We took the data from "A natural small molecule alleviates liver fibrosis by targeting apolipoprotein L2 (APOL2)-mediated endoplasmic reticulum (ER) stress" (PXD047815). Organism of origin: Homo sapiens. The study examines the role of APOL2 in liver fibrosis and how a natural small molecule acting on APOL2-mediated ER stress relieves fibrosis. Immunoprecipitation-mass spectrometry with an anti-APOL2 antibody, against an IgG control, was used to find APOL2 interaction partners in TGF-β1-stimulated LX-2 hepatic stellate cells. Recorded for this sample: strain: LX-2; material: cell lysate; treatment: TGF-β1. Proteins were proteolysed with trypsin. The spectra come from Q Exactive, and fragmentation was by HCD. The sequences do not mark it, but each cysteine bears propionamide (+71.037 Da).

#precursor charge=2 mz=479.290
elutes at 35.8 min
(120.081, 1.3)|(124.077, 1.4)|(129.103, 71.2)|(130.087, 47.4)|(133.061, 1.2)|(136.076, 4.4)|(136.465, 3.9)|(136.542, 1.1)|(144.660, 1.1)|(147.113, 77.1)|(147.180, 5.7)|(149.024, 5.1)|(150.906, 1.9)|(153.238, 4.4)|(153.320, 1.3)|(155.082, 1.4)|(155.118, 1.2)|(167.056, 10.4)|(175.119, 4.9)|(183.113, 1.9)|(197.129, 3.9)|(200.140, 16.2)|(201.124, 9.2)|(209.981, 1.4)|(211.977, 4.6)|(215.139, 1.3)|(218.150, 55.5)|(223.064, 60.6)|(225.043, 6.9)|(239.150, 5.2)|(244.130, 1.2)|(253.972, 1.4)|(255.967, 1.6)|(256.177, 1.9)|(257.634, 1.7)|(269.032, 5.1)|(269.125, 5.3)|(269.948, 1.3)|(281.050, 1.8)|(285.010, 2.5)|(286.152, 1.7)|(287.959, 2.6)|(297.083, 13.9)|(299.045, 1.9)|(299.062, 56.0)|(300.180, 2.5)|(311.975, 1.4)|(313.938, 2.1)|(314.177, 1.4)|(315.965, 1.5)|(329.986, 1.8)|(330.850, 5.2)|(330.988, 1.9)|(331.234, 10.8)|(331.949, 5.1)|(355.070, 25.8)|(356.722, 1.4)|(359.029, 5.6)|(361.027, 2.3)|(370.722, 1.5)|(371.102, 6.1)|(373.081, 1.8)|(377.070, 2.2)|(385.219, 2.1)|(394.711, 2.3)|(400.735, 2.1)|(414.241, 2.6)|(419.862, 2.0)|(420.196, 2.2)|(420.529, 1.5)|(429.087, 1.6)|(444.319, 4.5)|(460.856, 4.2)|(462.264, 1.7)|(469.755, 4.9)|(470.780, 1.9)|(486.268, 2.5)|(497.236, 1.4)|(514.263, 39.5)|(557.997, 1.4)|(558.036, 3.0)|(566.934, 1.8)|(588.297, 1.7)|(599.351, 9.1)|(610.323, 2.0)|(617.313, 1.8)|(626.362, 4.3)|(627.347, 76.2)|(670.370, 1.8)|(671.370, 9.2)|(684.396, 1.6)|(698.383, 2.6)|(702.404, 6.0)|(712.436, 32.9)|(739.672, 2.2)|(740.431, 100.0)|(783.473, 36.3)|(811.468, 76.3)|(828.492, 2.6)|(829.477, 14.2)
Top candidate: VREEILAK
Certainty: very strong
Modifications: none | Chemical formula: C42H76N12O13 | Theoretical neutral mass: 956.5655 Da | Backbone bonds with an ion: 6 of 7 | Organism: Homo sapiens | Order taken from the database: V1-R2
Peak annotations:
147.113  y1
218.150  y2
331.234  y3
444.319  y4
702.404  y6
256.177  b2
385.219  b3
514.263  b4
257.634  b4^2+
627.347  b5
314.177  b5^2+
740.431  b6
370.722  b6^2+
811.468  b7
129.103  y1-H2O
130.087  y1-NH3
200.140  y2-H2O
201.124  y2-NH3
684.396  y6-H2O
239.150  b2-NH3
497.236  b4-NH3
610.323  b5-NH3
486.268  a4
599.351  a5
712.436  a6
783.473  a7
470.780  p-NH3^2+
286.152  int(RE)